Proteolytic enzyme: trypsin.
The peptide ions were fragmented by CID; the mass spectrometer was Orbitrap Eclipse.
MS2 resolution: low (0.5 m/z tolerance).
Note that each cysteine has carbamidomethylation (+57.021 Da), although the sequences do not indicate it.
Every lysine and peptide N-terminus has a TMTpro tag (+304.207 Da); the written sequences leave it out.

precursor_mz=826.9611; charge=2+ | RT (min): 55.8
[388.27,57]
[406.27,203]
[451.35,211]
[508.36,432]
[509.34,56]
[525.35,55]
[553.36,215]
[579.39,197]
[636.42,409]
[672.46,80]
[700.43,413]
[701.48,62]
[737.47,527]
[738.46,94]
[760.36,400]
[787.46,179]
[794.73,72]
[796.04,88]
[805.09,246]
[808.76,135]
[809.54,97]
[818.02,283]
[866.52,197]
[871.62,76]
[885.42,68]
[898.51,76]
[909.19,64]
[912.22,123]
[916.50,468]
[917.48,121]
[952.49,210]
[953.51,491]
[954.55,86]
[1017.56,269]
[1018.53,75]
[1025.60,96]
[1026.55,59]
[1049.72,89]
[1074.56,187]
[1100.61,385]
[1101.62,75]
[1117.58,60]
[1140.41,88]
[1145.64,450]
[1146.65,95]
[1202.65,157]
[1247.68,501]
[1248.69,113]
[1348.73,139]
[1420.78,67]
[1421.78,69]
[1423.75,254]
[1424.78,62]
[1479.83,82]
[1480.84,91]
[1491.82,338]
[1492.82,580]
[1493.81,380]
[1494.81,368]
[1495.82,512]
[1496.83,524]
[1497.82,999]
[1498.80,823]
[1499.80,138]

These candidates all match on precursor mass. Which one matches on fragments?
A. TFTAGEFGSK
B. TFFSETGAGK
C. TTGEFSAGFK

Candidate B.

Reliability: 99%
Peak assignments: 406.27 = b1 | 451.35 = y1 | 508.36 = y2 | 509.34 = y2 iso1 | 525.35 = a2 | 553.36 = b2 | 579.39 = y3 | 636.42 = y4 | 672.46 = a3 | 700.43 = b3 | 701.48 = b3 iso1 | 737.47 = y5 | 738.46 = y5 iso1 | 787.46 = b4 | 818.02 = p-H2O^2 | 866.52 = y6 | 898.51 = b5-H2O | 916.50 = b5 | 917.48 = b5 iso1 | 953.51 = y7 | 954.55 = y7 iso1 | 1017.56 = b6 | 1018.53 = b6 iso1 | 1074.56 = b7 | 1100.61 = y8 | 1101.62 = y8 iso1 | 1117.58 = a8 | 1145.64 = b8 | 1146.65 = b8 iso1 | 1202.65 = b9 | 1247.68 = y9 | 1248.69 = y9 iso1